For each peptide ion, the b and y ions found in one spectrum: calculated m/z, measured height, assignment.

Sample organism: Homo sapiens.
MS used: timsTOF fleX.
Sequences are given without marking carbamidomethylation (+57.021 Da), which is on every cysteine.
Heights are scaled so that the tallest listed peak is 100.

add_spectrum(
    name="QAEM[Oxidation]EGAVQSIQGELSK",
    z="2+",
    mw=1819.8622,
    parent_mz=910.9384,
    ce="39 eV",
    mz=[476.181, 605.224, 733.282, 861.468, 960.409, 989.526, 1088.595, 1159.632, 1160.525],
    h=[67, 51, 94, 20, 96, 100, 67, 45, 22],
    assignment=["b4", "b5", "b7", "y8", "b9", "y9", "y10", "y11", "b11"]
)

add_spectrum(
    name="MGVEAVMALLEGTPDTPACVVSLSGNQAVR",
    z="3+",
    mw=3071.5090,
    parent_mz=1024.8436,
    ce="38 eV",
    mz=[731.379, 789.363, 844.464, 885.944, 902.447, 931.496, 936.468, 964.978, 1015.531, 1029.500, 1030.564, 1086.042, 1129.632, 1142.584, 1144.574, 1201.596, 1243.623, 1289.663],
    h=[8, 27, 32, 36, 16, 47, 58, 40, 100, 63, 56, 29, 16, 7, 63, 21, 7, 8],
    assignment=["y7", "b8", "y8", "y17++", "b9", "y9", "y18++", "y19++", "b10", "y20++", "y10", "y21++", "y11", "y22++", "b11", "b12", "y24++", "y12"]
)

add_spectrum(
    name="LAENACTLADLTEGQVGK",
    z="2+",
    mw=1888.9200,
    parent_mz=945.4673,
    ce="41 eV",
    mz=[760.329, 831.457, 873.413, 944.451, 946.484, 1017.521, 1059.478, 1130.605, 1172.562],
    h=[52, 52, 15, 53, 66, 100, 63, 34, 64],
    assignment=["b7", "y8", "b8", "b9", "y9", "y10", "b10", "y11", "b11"]
)

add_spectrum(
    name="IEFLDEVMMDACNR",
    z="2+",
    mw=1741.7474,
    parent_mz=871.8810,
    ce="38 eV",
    mz=[846.424, 897.338, 977.465, 996.406, 1125.449],
    h=[100, 70, 62, 70, 30],
    assignment=["b7", "y7", "b8", "y8", "y9"]
)

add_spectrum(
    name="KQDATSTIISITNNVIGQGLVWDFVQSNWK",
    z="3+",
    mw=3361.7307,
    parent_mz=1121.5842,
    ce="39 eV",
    mz=[832.415, 850.465, 888.957, 908.462, 938.491, 943.005, 958.520, 971.516, 1023.489, 1028.058, 1045.552, 1052.534, 1077.592, 1103.058, 1170.632, 1209.569, 1259.684, 1460.764],
    h=[49, 58, 55, 27, 62, 26, 57, 77, 22, 65, 36, 81, 15, 69, 11, 12, 100, 26],
    assignment=["y14++", "b16++", "y15++", "y7", "y16++", "b18++", "b9", "b19++", "y8", "b20++", "b10", "y18++", "b21++", "y19++", "b22++", "y9", "b12", "y26++"]
)

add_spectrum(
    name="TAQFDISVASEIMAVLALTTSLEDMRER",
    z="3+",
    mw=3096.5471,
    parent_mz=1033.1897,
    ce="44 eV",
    mz=[767.898, 852.951, 918.471, 933.468, 975.013, 1020.500, 1039.535, 1083.051, 1118.569, 1149.542],
    h=[81, 15, 37, 14, 28, 12, 37, 28, 100, 24],
    assignment=["y13++", "y15++", "y16++", "b9", "y17++", "b10", "y18++", "y19++", "y20++", "b11"]
)

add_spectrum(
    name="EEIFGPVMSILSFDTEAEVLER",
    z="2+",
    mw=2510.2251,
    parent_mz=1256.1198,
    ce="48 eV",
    mz=[845.436, 903.428, 946.484, 990.460, 1061.511, 1103.544, 1216.628],
    h=[14, 57, 32, 50, 51, 100, 42],
    assignment=["y7", "b8", "y8", "b9", "y9", "b10", "b11"]
)

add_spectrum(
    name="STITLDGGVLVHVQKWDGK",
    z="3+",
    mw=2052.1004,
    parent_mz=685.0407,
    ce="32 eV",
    mz=[860.462, 876.476, 933.018, 983.541, 997.521],
    h=[43, 80, 100, 52, 20],
    assignment=["y7", "y16++", "y17++", "y18++", "y8"]
)

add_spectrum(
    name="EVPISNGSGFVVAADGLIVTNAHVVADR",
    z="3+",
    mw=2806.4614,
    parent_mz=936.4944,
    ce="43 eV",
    mz=[697.352, 860.971, 982.506, 988.473, 1012.550, 1056.066, 1081.575, 1084.577],
    h=[65, 53, 51, 78, 90, 100, 67, 94],
    assignment=["b7", "y17++", "y9", "b10", "y20++", "y21++", "y10", "y22++"]
)

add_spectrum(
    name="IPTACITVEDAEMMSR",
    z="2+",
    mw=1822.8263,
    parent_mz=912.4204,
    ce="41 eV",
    mz=[856.460, 968.381, 1067.450, 1100.529, 1168.497],
    h=[33, 26, 100, 49, 31],
    assignment=["b8", "y8", "y9", "b10", "y10"]
)

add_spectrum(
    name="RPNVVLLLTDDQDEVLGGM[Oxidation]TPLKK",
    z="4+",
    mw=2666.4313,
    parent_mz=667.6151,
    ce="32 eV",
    mz=[881.930, 905.593, 938.472, 939.502, 995.014],
    h=[12, 45, 71, 22, 100],
    assignment=["y16++", "b8", "y17++", "b17++", "y18++"]
)

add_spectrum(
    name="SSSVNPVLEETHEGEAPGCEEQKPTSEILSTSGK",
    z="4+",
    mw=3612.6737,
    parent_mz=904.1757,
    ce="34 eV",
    mz=[833.881, 897.433, 974.470, 1119.589, 1167.542],
    h=[100, 44, 57, 56, 28],
    assignment=["b16++", "y16++", "y18++", "y11", "y22++"]
)

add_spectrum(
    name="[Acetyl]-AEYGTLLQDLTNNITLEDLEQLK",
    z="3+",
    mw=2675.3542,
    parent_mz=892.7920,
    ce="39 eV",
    mz=[677.314, 790.398, 874.452, 879.960, 918.457, 943.989, 987.536, 1000.531, 1033.484, 1057.073, 1088.583, 1107.597, 1136.108, 1146.568, 1201.667, 1217.639],
    h=[19, 15, 29, 18, 22, 63, 100, 56, 18, 57, 56, 52, 24, 17, 12, 11],
    assignment=["b6", "b7", "y7", "y15++", "b8", "y16++", "y8", "y17++", "b9", "y18++", "y9", "y19++", "y20++", "b10", "y10", "y21++"]
)

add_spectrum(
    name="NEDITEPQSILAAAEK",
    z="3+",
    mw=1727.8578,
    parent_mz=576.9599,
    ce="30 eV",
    mz=[685.880, 799.347, 927.405, 930.525, 1014.437, 1027.578],
    h=[19, 19, 21, 45, 100, 70],
    assignment=["y13++", "b7", "b8", "y9", "b9", "y10"]
)